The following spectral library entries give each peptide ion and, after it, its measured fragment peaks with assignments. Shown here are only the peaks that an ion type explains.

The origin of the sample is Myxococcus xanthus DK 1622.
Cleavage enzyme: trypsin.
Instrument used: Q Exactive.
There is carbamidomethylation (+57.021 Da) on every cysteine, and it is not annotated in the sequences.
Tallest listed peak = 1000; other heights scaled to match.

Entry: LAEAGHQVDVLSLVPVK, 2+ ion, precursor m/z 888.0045
1432.781:182 [b14]
1333.727:100 [b13]
1315.702:105 [b13-H2O]
1220.627:97 [b12]
1203.611:35 [b12-NH3]
1202.626:99 [b12-H2O]
1196.720:28 [y11]
1133.601:63 [b11]
1068.661:62 [y10]
1020.513:100 [b10]
969.600:55 [y9]
921.440:90 [b9]
879.492:21 [prec-NH3++]
854.570:36 [y8]
806.415:65 [b8]
707.345:103 [b7]
667.402:24 [y12++]
601.813:116 [b12-H2O++]
579.289:84 [b6]
551.292:66 [a6]
510.761:36 [b10++]
442.303:65 [y4]
343.234:1000 [y3]
314.172:22 [b3]
246.182:62 [y2]
229.156:21 [y2-NH3]
197.129:175 [int VP]
185.128:33 [b2]
169.134:147 [int VP-CO]
147.113:233 [y1]
130.086:70 [y1-NH3]
129.102:104 [y1-H2O]
Conf.: almost certain

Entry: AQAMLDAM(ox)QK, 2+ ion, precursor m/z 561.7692
923.424:317 [y8]
859.430:212 [y8-CH4SO]
852.396:110 [y7]
788.396:79 [y7-CH4SO]
721.354:189 [y6]
657.353:96 [y6-CH4SO]
608.266:227 [y5]
493.247:73 [y4]
275.170:72 [y2]
271.141:430 [b3]
200.103:889 [b2]
183.077:467 [b2-NH3]
147.113:641 [y1]
130.087:341 [y1-NH3]
129.103:1000 [y1-H2O]
104.053:564 [imm M]
101.072:75 [imm Q]
86.097:693 [imm L/I]
84.082:678 [imm K-NH3]
84.045:220 [imm Q-NH3]
Conf.: almost certain

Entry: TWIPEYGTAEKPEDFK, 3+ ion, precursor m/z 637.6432
1284.607:150 [y11]
1121.546:120 [y10]
1064.528:41 [y9]
963.474:66 [y8]
892.438:57 [y7]
812.395:70 [y14++]
763.394:56 [y6]
755.856:334 [y13++]
746.846:48 [y13-H2O++]
707.330:38 [y12++]
642.806:101 [y11++]
635.303:202 [y5]
409.208:41 [y3]
390.163:57 [int PEY]
294.181:321 [y2]
288.134:1000 [b2]
260.139:727 [a2]
227.102:320 [int PE]
199.108:228 [int PE-CO]
159.092:73 [imm W]
147.113:139 [y1]
136.076:83 [imm Y]
Conf.: almost certain

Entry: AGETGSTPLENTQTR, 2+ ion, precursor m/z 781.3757
1203.589:204 [y11]
1146.577:72 [y10]
1059.536:193 [y9]
958.493:1000 [y8]
861.440:55 [y7]
748.364:56 [y6]
619.316:133 [y5]
530.272:46 [y9++]
479.749:86 [y8++]
398.165:64 [b5-H2O]
288.119:53 [int GET]
258.109:75 [b3]
175.119:55 [y1]
129.066:52 [b2]
Conf.: almost certain